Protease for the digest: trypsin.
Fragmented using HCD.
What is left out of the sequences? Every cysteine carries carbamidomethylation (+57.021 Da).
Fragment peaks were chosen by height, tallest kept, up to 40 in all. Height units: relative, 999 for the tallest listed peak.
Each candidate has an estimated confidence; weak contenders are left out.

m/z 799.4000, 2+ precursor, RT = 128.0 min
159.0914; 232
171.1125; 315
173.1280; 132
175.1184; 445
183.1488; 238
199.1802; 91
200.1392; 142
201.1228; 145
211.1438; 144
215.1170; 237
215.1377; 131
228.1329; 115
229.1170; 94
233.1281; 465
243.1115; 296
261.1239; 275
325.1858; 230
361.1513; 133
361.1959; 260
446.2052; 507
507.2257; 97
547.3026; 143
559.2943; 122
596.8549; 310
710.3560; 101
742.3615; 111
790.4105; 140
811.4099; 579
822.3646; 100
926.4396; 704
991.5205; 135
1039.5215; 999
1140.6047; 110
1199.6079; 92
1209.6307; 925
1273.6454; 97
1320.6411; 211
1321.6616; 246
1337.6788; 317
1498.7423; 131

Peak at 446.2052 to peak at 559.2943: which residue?
A gap of 113.0891 fits leucine or isoleucine (L/I), residue mass 113.0841.

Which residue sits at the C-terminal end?
That is arginine (R).

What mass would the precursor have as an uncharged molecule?
Take the m/z, subtract 1.00728, multiply what remains by 2, and you get 1596.785 Da.

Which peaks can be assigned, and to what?
159.0914: imm. W
171.1125: internal-GL
175.1184: y1
201.1228: internal-LD-28
229.1170: internal-LD
233.1281: a2
243.1115: b2-18
261.1239: b2
361.1959: y2
446.2052: b4
547.3026: y4
559.2943: b5
710.3560: y5
790.4105: prec-18^2
811.4099: y6
926.4396: y7
1039.5215: y8
1209.6307: y10
1320.6411: y11-17
1337.6788: y11

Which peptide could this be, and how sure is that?
#1 [+42.0106]-AFQGLLDTYSVWR (prob. 90%)